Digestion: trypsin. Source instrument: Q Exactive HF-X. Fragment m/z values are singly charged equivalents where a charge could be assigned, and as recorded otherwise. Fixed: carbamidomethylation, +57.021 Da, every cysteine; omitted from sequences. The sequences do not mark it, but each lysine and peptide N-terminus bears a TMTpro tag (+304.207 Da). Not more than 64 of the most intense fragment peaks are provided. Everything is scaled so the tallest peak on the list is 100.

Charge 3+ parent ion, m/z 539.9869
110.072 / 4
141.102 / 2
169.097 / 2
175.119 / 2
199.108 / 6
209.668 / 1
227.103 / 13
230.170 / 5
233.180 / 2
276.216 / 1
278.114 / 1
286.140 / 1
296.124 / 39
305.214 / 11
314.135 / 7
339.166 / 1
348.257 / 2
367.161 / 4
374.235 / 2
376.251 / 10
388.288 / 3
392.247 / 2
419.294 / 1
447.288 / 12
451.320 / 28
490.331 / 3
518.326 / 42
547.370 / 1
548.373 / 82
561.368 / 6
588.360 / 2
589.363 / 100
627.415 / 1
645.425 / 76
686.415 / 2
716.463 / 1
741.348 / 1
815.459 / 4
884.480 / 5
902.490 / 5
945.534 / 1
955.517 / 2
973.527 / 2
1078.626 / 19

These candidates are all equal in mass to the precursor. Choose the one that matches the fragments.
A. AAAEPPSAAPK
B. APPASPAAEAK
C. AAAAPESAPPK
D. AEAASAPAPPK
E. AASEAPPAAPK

Pick C, AAAAPESAPPK. b and y ions matched to peaks: 5 for A, 2 for B, 12 for C, 7 for D and 4 for E.

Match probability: 0.99
Annotated peaks: 451.320 is y_1, 548.373 is y_2, 645.425 is y_3, 716.463 is y_4, 376.251 is b_1, 447.288 is b_2, 518.326 is b_3, 589.363 is b_4, 686.415 is b_5, 815.459 is b_6, 902.490 is b_7, 973.527 is b_8, 627.415 is y_3-H2O, 884.480 is b_7-H2O, 955.517 is b_8-H2O, 348.257 is a_1, 419.294 is a_2, 490.331 is a_3, 561.368 is a_4, 945.534 is a_8, 141.102 is int(AP-CO), 169.097 is int(AP), 199.108 is int(PE-CO), 227.103 is int(PE), 296.124 is int(PES-H2O), 314.135 is int(PES), 305.214 is cleaved tag